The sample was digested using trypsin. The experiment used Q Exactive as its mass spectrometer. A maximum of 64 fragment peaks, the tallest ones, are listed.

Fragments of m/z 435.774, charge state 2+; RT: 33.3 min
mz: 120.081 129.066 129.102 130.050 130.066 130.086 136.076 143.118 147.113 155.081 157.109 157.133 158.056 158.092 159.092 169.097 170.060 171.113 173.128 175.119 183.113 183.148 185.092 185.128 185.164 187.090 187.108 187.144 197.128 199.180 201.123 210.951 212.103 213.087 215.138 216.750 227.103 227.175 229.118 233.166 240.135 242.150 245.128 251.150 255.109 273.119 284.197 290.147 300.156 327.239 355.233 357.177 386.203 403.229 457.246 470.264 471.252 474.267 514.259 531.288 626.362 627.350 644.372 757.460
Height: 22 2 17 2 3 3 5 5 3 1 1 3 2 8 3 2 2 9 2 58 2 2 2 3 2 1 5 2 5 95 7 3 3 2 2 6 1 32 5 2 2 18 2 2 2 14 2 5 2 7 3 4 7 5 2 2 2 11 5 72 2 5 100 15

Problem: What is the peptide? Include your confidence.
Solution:
1. LLLGAIDR, 99%

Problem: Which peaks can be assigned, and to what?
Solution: 129.066 [internal GA], 143.118 [internal LG-CO], 157.109 [y1-H2O], 157.133 [internal AI-CO], 158.092 [y1-NH3], 171.113 [internal LG], 175.119 [y1], 185.128 [internal AI], 199.180 [a2], 201.123 [internal ID-CO], 227.175 [b2], 229.118 [internal ID], 242.150 [internal LGA], 273.119 [y2-NH3], 284.197 [internal LLG], 290.147 [y2], 300.156 [internal AID], 355.233 [internal LLGA], 357.177 [internal GAID], 386.203 [y3-NH3], 403.229 [y3], 474.267 [y4], 514.259 [y5-NH3], 531.288 [y5], 626.362 [y6-H2O], 627.350 [y6-NH3], 644.372 [y6], 757.460 [y7]

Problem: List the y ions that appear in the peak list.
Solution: y1, y2, y3, y4, y5, y6 and y7.

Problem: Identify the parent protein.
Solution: VWFA domain-containing protein (AA0117_g3831, A0A4V1WSI2, Alternaria alternata), residues 512 to 519; the same sequence is also encoded elsewhere (other genes: 1).

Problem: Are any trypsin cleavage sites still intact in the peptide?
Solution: No.